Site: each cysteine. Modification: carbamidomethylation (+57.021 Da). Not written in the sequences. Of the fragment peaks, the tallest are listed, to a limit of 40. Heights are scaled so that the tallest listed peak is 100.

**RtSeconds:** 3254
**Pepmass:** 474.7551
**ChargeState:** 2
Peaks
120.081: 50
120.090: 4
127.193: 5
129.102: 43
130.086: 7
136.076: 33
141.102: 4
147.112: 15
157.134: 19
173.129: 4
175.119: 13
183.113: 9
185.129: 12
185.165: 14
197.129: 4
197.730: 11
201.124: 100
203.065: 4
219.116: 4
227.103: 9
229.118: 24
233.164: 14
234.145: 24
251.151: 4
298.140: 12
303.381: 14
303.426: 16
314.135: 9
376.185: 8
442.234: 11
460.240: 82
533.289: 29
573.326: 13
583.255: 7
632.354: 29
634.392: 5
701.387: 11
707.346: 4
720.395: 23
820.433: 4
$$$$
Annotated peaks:
- 147.112: y(1)
- 234.145: y(2)
- 460.240: y(4)
- 573.326: y(5)
- 720.395: y(6)
- 229.118: b(2)
- 376.185: b(3)
- 129.102: y(1)-H2O
- 130.086: y(1)-NH3
- 442.234: y(4)-H2O
- 201.124: a(2)
- 227.103: int PE
- 314.135: int PES
- 120.081: imm F
Call: DLFIPESK, probability 99%
Molecular formula: C44H69N9O14
Calculated mass: 947.4964 Da
Error: -0.8 ppm
Explained intensity: 59%
Bonds covered: 5 of 7
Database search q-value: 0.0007

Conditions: Digestion of the proteins employed trypsin. Fragmentation used: HCD.